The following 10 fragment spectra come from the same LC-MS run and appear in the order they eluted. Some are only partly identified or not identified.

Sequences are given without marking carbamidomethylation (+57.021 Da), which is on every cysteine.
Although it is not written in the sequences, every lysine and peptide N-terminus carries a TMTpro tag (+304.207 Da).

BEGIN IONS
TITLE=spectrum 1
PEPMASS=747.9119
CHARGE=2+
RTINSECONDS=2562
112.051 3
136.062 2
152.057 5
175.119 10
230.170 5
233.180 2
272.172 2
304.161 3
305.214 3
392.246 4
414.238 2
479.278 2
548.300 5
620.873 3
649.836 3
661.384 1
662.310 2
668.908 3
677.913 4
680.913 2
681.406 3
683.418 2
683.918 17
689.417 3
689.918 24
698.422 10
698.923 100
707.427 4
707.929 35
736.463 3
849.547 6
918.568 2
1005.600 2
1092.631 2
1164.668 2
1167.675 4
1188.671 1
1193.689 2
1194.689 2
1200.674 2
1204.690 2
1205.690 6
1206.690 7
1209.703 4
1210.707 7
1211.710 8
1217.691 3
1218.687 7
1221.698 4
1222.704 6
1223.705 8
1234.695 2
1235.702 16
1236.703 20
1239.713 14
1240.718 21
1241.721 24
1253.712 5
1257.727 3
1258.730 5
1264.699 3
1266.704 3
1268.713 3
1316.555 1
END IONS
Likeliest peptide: SSS(ph)LKER
Match confidence: 0.98
Mods: phosphorylation on S3
Elemental formula: C48[13C]14H110N13[15N]4O22P
Calculated mass: 1493.8100 Da
Explained intensity: 30%
Bonds covered: 6 of 6
Fragment annotation: 175.119 y1, 304.161 y2, 305.214 tag ion, 392.246 b1, 479.278 b2, 548.300 b3-H3PO4, 661.384 b4-H3PO4, 698.923 parent-H3PO4++, 736.463 y3, 849.547 y4, 918.568 y5-H3PO4, 1005.600 y6-H3PO4

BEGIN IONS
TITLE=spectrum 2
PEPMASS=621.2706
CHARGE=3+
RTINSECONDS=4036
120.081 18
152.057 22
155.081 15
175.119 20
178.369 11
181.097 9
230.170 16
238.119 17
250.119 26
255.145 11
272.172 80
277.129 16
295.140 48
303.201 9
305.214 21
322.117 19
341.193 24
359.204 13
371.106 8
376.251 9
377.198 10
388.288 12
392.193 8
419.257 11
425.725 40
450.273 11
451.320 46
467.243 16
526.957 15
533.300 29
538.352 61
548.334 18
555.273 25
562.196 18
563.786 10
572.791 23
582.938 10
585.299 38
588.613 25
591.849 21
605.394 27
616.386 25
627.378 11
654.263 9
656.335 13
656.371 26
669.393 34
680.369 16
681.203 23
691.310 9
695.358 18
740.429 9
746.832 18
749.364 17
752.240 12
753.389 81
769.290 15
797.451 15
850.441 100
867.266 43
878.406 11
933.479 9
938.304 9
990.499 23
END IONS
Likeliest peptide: NNGYYCY(ph)RDPR
Match confidence: 0.70
Lower-ranked matches: NNGYY(ph)CYRDPR (0.25)
Fragment annotation for the leading candidate: 175.119 y1, 255.145 y2-NH3, 272.172 y2, 305.214 tag ion, 419.257 b1, 533.300 b2, 588.613 parent-H3PO4+++, 753.389 b4

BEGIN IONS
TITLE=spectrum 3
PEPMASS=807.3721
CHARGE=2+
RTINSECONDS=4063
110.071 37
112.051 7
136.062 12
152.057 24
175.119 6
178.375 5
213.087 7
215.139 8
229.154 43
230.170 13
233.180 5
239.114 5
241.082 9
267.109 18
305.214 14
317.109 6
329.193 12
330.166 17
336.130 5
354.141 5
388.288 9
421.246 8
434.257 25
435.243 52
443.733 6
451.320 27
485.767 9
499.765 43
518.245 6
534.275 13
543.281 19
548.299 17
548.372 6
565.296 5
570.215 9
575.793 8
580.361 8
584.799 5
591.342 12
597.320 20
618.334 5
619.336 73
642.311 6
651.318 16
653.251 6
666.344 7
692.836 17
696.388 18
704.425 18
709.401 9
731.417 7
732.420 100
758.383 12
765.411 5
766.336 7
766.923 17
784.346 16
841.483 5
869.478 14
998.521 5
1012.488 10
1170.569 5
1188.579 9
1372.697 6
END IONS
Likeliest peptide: ENAIHES(ph)TDTL
Match confidence: 0.70
Lower-ranked matches: ENAIHEST(ph)DTL (0.20); ENAIHESTDT(ph)L (0.10)
Fragment annotation for the leading candidate: 110.071 immonium H, 215.139 y2-H2O, 239.114 HE-CO internal, 267.109 HE internal, 305.214 tag ion, 330.166 y3-H2O, 434.257 b1, 435.243 b5++, 499.765 b6++, 518.245 y5-H3PO4, 534.275 b7-H3PO4++, 548.299 b2, 584.799 b8-H3PO4++, 591.342 a3, 619.336 b3, 642.311 b9-H3PO4++, 692.836 b10-H3PO4++, 704.425 a4, 732.420 b4, 758.383 parent-H3PO4++, 784.346 y7-H3PO4, 841.483 a5, 869.478 b5, 998.521 b6

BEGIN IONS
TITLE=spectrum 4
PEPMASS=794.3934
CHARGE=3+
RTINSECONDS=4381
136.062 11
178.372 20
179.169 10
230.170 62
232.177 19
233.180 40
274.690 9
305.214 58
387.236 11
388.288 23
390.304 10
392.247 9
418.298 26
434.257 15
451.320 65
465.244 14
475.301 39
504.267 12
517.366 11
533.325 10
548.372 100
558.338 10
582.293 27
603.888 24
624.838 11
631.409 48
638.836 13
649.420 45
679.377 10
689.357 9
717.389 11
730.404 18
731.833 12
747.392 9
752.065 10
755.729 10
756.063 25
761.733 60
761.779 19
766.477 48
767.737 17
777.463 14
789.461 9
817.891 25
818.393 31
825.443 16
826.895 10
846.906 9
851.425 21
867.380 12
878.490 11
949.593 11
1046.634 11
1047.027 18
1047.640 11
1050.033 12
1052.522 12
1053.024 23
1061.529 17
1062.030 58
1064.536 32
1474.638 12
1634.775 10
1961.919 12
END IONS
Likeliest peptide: CTLGDRSS(ph)LENDTPK
Match confidence: 0.60
Lower-ranked matches: CTLGDRS(ph)SLENDTPK (0.35)
Fragment annotation for the leading candidate: 274.690 y2++, 305.214 tag ion, 451.320 y1, 465.244 b1, 504.267 b6++, 548.372 y2, 582.293 b8-H3PO4++, 631.409 y3-H2O, 638.836 b9-H3PO4++, 649.420 y3, 679.377 b3, 761.733 parent-H3PO4+++, 817.891 b12-H3PO4++, 818.393 b12-H3PO4++ isotope, 851.425 b5, 878.490 y5, 1634.775 b12-H3PO4

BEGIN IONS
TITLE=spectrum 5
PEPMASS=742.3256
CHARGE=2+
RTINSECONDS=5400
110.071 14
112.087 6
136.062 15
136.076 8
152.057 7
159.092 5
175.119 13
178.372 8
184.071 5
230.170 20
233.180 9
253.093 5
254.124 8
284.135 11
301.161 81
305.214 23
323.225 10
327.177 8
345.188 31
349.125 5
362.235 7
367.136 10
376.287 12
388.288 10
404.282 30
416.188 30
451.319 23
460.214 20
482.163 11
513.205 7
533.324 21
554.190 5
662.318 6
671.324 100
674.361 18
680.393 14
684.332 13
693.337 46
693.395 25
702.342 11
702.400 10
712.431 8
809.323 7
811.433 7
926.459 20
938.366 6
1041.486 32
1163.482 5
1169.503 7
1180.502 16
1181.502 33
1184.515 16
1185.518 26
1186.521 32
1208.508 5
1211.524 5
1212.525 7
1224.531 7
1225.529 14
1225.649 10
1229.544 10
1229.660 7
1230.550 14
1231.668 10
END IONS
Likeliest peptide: VEFMDDTS(ph)R
Match confidence: 0.80
Lower-ranked matches: VEFMDDT(ph)SR (0.20)
Fragment annotation for the leading candidate: 112.087 immonium R-NH3, 175.119 y1, 305.214 tag ion, 345.188 y3-H3PO4, 376.287 a1, 404.282 b1, 460.214 y4-H3PO4, 533.324 b2, 680.393 b3, 693.337 parent-H3PO4++, 811.433 b4, 926.459 b5, 1041.486 b6

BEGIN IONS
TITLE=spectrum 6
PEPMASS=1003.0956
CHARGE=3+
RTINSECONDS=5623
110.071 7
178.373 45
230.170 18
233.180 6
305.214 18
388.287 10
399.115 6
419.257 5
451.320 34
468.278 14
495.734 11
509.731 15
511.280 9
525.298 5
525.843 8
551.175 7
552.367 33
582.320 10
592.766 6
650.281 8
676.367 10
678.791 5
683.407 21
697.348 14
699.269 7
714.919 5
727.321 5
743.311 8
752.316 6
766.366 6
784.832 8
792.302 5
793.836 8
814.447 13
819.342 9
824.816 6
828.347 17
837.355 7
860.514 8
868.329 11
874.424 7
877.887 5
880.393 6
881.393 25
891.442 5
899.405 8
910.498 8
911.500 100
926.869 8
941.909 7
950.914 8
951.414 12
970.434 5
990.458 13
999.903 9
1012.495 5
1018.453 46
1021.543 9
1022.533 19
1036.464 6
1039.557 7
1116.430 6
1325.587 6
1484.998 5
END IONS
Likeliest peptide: YGGDS(ph)DHPS(ph)DGETSVQPMMTK
Match confidence: 0.90
Mods: phosphorylation on S5 and phosphorylation on S9
Elemental formula: C107[13C]14H191N27[15N]4O49P2S2
Calculated mass: 3006.2675 Da
Explained intensity: 55%
Bonds covered: 11 of 20
Fragment annotation: 110.071 immonium H, 305.214 tag ion, 451.320 y1, 468.278 b1, 509.731 b7-H3PO4++, 511.280 y6-H2O++, 525.298 b2, 552.367 y2, 582.320 b3, 683.407 y3, 697.348 b4, 699.269 b10-H3PO4++, 766.366 b5-H3PO4, 792.302 b12-H3PO4++, 814.447 y4, 881.393 b6-H3PO4, 911.500 y5, 970.434 parent-H3PO4+++, 999.903 b16-H3PO4++, 1018.453 b7-H3PO4, 1021.543 y6-H2O, 1022.533 y6-NH3, 1039.557 y6, 1116.430 b7

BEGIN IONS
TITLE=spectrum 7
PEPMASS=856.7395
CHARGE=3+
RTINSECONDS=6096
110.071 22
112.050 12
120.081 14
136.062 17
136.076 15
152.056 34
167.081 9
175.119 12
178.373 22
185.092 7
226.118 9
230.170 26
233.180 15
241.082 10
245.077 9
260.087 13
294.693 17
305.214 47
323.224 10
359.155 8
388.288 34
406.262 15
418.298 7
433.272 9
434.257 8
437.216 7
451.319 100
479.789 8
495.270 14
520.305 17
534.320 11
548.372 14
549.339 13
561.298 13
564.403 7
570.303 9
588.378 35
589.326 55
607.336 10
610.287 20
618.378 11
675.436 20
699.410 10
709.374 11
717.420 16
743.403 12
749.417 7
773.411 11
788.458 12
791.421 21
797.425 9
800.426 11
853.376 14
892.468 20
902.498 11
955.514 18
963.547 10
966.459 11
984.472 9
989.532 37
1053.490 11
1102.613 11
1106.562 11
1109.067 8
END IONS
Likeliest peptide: TNS(ph)PSIS(ph)PSMLSNAEHK
Match confidence: 0.90
Lower-ranked matches: TNSPS(ph)IS(ph)PSMLSNAEHK (0.05)
Mods: phosphorylation on S3 and phosphorylation on S7
Elemental formula: C90[13C]14H174N24[15N]4O40P2S
Calculated mass: 2567.1989 Da
Explained intensity: 50%
Bonds covered: 11 of 16
Fragment annotation for the leading candidate: 110.071 immonium H, 167.081 PS-H2O internal, 185.092 PS internal, 294.693 y2++, 305.214 tag ion, 406.262 b1, 451.319 y1, 495.270 y6++, 520.305 b2, 588.378 y2, 589.326 b3-H3PO4, 699.410 y3-H2O, 709.374 y10++, 717.420 y3, 773.411 b5-H3PO4, 788.458 y4, 800.426 y12-H3PO4++, 853.376 b5-H2O, 892.468 y14-H3PO4++, 902.498 y5, 966.459 b6-H2O, 984.472 b6, 989.532 y6, 1053.490 b7-H3PO4, 1102.613 y7

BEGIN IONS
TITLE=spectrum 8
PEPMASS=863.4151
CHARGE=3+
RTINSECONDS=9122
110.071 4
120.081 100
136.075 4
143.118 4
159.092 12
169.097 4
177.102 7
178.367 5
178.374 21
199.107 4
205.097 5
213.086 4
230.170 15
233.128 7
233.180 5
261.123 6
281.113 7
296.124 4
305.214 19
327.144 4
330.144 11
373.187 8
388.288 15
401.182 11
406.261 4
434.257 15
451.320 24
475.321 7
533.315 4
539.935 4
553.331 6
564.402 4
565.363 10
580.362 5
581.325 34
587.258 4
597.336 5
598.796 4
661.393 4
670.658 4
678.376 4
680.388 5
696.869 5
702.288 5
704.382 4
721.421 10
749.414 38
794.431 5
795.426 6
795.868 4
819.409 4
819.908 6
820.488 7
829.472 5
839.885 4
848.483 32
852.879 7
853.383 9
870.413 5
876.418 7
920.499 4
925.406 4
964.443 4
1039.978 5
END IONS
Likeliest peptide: EFPAVPYS(ph)AWDFNDNK
Match confidence: 0.60
Lower-ranked matches: EFPAVPY(ph)SAWDFNDNK (0.35)
Fragment annotation for the leading candidate: 120.081 immonium F, 136.075 immonium Y, 159.092 immonium W, 169.097 PA internal, 233.128 PY-CO internal, 261.123 PY internal, 305.214 tag ion, 406.261 a1, 434.257 b1, 451.320 y1, 553.331 a2, 565.363 y2, 581.325 b2, 678.376 b3, 680.388 y3, 721.421 a4, 749.414 b4, 794.431 y4, 820.488 a5, 848.483 b5

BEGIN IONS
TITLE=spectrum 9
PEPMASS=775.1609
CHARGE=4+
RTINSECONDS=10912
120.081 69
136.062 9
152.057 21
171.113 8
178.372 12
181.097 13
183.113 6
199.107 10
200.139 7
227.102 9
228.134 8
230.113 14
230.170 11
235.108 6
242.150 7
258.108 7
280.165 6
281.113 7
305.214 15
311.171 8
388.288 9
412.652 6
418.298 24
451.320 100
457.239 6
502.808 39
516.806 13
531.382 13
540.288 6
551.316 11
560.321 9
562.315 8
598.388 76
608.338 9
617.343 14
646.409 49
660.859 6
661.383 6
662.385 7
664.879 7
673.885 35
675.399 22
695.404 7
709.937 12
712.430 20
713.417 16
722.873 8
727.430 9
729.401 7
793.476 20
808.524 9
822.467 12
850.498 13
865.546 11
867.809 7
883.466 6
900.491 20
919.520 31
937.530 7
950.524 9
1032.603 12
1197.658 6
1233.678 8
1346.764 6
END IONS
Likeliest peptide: LLDFGS(ph)LSNLQVTQPTVGMNFK
Match confidence: 0.60
Lower-ranked matches: LLDFGSLS(ph)NLQVTQPTVGMNFK (0.35)
Fragment annotation for the leading candidate: 120.081 immonium F, 171.113 PT-CO internal, 181.097 PT-H2O internal, 199.107 PT internal, 200.139 NL-CO internal, 228.134 NL internal, 230.113 TQ internal, 242.150 LQ internal, 305.214 tag ion, 418.298 b1, 451.320 y1, 457.239 QVTQ internal, 531.382 b2, 598.388 y2, 646.409 b3, 695.404 y3-NH3, 712.430 y3, 793.476 b4, 850.498 b5, 883.466 y5-NH3, 900.491 y5, 919.520 b6-H3PO4, 1032.603 b7-H3PO4, 1197.658 y8, 1233.678 b9-H3PO4, 1346.764 b10-H3PO4

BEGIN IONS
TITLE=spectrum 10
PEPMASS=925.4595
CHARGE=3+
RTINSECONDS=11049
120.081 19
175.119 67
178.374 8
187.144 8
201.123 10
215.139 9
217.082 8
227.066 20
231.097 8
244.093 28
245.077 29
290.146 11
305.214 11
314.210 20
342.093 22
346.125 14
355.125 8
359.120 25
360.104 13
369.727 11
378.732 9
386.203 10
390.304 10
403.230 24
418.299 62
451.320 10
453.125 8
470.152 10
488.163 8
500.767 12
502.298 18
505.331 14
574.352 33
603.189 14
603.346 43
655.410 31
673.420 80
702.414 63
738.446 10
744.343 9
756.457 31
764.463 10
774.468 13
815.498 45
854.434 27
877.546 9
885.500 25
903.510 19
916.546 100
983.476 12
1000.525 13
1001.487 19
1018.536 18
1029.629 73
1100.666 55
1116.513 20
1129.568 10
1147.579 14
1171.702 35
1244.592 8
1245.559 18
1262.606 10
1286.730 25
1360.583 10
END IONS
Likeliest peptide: LSS(ph)VTEDEDQDAALTIVTVLDR
Match confidence: 0.98
Mods: phosphorylation on S3
Elemental formula: C108[13C]7H194N27[15N]2O47P
Calculated mass: 2773.3595 Da
Explained intensity: 80%
Bonds covered: 18 of 21
Fragment annotation: 175.119 y1, 187.144 LT-CO internal, 201.123 VT internal, 215.139 LT internal, 217.082 ED-CO internal, 227.066 ED-H2O internal, 231.097 TE internal, 244.093 DQ internal, 245.077 ED internal, 290.146 y2, 305.214 tag ion, 342.093 DED-H2O internal, 346.125 TED internal, 359.120 DQD internal, 360.104 DED internal, 386.203 y3-NH3, 390.304 a1, 403.230 y3, 418.299 b1, 488.163 DEDQ internal, 502.298 y4, 505.331 b2, 574.352 b3-H3PO4, 603.346 y5, 673.420 b4-H3PO4, 702.414 y6, 774.468 b5-H3PO4, 815.498 y7, 854.434 b5-H2O, 903.510 b6-H3PO4, 916.546 y8, 983.476 b6-H2O, 1001.487 b6, 1018.536 b7-H3PO4, 1029.629 y9, 1100.666 y10, 1116.513 b7, 1147.579 b8-H3PO4, 1171.702 y11, 1245.559 b8, 1262.606 b9-H3PO4, 1286.730 y12, 1360.583 b9

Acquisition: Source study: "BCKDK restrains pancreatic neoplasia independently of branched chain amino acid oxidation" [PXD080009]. The biological source of the sample is Mus musculus. Conditions of this sample: material: pancreas tissue; extract: phosphopeptide enrichment (Fe-NTA). Digested with trypsin. MS/MS on Orbitrap Fusion Lumos, fragmentation by HCD.